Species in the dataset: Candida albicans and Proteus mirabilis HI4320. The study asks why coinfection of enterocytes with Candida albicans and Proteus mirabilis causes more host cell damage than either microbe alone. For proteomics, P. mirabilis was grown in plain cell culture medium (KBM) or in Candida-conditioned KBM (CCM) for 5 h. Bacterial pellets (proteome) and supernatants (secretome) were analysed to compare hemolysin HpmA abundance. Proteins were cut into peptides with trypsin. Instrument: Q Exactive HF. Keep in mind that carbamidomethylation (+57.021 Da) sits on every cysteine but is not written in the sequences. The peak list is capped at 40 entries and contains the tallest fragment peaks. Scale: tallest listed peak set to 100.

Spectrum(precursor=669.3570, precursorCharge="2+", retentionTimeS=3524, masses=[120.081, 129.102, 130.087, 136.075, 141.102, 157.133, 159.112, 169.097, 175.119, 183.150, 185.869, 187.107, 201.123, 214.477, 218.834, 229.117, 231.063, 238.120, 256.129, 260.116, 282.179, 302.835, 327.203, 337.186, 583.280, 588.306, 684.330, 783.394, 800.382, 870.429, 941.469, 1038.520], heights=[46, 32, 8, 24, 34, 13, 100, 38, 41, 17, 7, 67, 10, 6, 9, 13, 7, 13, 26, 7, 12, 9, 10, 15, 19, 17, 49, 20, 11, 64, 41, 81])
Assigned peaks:
* 175.119 = y(1) +R
* 583.280 = y(5)
* 684.330 = y(6) +T
* 783.394 = y(7) +V
* 870.429 = y(8) +S
* 941.469 = y(9) +A
* 1038.520 = y(10) +P
* 187.107 = b(2) +SV
* 169.097 = b(2)-H2O
* 282.179 = b(3)-H2O
* 159.112 = a(2)
* 201.123 = int VT
* 238.120 = int PAS-H2O
* 256.129 = int PAS
* 136.075 = Imm-Y
Best match: SVLPASVTSTGYR (99%)
Modifications: none; Formula: C58H96N16O20; Bonds covered: 8 of 12; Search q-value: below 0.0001; Protein match: Anaerobic C4-dicarboxylate transporter (dcuC, B4ESZ1); Order not shown by the fragments: S1-V2, S9-Y12